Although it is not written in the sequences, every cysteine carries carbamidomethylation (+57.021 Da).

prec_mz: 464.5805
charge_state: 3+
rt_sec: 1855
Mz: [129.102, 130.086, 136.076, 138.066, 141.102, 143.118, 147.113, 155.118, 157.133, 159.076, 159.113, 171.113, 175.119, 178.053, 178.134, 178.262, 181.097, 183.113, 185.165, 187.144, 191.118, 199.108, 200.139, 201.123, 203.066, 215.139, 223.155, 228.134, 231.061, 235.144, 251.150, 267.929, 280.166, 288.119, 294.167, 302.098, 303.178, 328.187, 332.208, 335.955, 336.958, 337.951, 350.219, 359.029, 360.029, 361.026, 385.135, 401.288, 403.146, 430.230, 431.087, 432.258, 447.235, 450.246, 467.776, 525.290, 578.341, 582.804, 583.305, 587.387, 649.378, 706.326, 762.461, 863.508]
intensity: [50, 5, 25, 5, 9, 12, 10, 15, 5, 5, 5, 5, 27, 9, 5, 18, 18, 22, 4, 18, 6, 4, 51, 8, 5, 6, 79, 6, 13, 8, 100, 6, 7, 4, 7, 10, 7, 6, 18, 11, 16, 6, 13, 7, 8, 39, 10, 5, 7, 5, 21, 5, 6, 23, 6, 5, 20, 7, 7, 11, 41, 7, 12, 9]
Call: NLDDATIAKFQR
Confidence: 0.99
Lower-ranked matches: none
Modified residues: none
Chemical formula: C60H98N18O20
Theoretical neutral mass: 1390.7205 Da
Error: -0.6 ppm
Share of listed intensity explained: 27%
Backbone bonds with an ion: 10 of 11
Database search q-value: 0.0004
Stretches of unproven order: N1-L2
What each peak is: y1 at 175.119; a2 at 200.139; b2 at 228.134; int(DAT) at 288.119; int(DDA) at 302.098; y2 at 303.178; int(DDAT) at 403.146; y7^2 at 432.258; y3 at 450.246; y8^2 at 467.776; y9^2 at 525.290; y4 at 578.341; y10^2 at 582.804; y10^2+i at 583.305; y5 at 649.378; y6 at 762.461; y7 at 863.508

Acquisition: The digestion used trypsin. MS instrument: Orbitrap Fusion Lumos | fragmentation: HCD.